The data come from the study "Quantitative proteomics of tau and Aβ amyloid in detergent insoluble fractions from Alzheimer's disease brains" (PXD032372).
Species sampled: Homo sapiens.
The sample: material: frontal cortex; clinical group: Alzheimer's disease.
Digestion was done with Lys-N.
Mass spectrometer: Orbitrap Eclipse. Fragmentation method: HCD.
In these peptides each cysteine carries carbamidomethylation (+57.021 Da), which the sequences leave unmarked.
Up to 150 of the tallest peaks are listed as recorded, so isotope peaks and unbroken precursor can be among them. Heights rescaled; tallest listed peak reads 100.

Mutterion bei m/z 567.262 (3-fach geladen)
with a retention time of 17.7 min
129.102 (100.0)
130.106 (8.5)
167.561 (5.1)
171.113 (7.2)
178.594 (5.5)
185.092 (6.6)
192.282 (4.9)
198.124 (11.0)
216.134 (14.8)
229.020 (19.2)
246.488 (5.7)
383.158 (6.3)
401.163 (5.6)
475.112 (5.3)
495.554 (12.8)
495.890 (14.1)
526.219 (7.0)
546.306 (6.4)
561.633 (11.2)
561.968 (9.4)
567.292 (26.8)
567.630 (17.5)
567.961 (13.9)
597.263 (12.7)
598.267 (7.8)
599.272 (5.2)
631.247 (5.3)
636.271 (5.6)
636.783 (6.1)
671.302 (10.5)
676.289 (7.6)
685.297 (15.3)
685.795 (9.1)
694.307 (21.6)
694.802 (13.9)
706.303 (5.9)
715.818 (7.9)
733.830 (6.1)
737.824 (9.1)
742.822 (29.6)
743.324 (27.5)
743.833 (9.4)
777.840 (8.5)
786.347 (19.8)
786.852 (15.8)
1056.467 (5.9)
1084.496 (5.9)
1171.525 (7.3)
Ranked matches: {"KSPSESTEEKAN[Deamidated]GTHP": "80%"}
Assignments:
m/z 198.12: b2-18
m/z 216.13: b2
m/z 495.55: y14^3+
m/z 495.89: y14^3+ 13C
m/z 526.22: y5
m/z 597.26: y6
m/z 598.27: y6 13C
m/z 599.27: y6 13C2
m/z 636.78: b12-17^2+
m/z 685.30: y13-18^2+
m/z 685.80: y13-18^2+ 13C
m/z 694.31: y13^2+
m/z 694.80: y13^2+ 13C
m/z 715.82: b14-17^2+
m/z 733.83: y14-18^2+
m/z 742.82: y14^2+
m/z 743.32: y14^2+ 13C
m/z 777.84: y15-17^2+
m/z 786.35: y15^2+
m/z 786.85: y15^2+ 13C
m/z 1084.50: y10
m/z 1171.53: y11